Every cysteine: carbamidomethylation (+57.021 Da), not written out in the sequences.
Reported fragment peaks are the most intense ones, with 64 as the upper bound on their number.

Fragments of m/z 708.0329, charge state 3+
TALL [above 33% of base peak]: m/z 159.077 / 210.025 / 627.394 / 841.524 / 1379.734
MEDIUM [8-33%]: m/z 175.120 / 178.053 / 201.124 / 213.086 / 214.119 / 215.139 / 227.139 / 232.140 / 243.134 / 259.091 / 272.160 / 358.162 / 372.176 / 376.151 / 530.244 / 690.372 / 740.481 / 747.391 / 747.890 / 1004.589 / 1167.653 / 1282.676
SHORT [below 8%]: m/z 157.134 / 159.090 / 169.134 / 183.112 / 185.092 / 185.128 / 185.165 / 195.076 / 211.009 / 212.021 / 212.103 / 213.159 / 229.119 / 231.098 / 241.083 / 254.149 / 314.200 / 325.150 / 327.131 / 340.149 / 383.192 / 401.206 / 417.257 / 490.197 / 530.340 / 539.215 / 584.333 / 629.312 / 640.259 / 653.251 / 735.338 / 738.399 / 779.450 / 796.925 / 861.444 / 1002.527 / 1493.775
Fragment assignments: {"y1": 175.120, "y2": 232.140, "y4": 417.257, "y5": 530.340, "y6": 627.394, "y6++": 314.200, "y7": 740.481, "y8": 841.524, "y9": 1004.589, "y10": 1167.653, "y10++": 584.333, "y11": 1282.676, "y12": 1379.734, "y12++": 690.372, "y13": 1493.775, "y13++": 747.391, "y14++": 796.925, "y15++": 861.444, "b2": 159.077, "b3": 272.160, "b4": 401.206, "b5": 530.244, "b6": 629.312, "b3-H2O": 254.149, "b4-H2O": 383.192, "internal AI-CO": 157.134, "internal PD-CO": 185.092, "internal AI": 185.128, "internal EV-CO": 201.124, "internal NP": 212.103, "internal PD": 213.086, "internal VN": 214.119, "internal TL": 215.139, "internal EV": 229.119, "internal EE-CO": 231.098, "internal EE-H2O": 241.083, "internal IE": 243.134, "internal EE": 259.091, "internal NPD": 327.131, "internal EEV-H2O": 340.149, "internal EEV": 358.162, "internal IEE": 372.176, "internal PDY": 376.151, "internal NPDY": 490.197, "internal PDYY": 539.215, "internal PDYYT": 640.259, "y13++ isotope": 747.890}
Sequence: SAIEEVNPDYYTLPLGKGR (confidence 99%)
Mods: none; Calculated monoisotopic mass: 2121.0742 Da; Error: +1.2 ppm; Protein's organism: Leishmania tarentolae; Neutral mass: 2121.077 Da

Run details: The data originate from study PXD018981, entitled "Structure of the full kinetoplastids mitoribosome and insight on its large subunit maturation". The study's record names Leishmania tarentolae and Trypanosoma cruzi cruzi. The protein sample was treated with trypsin for digestion. MS instrument: Q Exactive | fragmentation: HCD.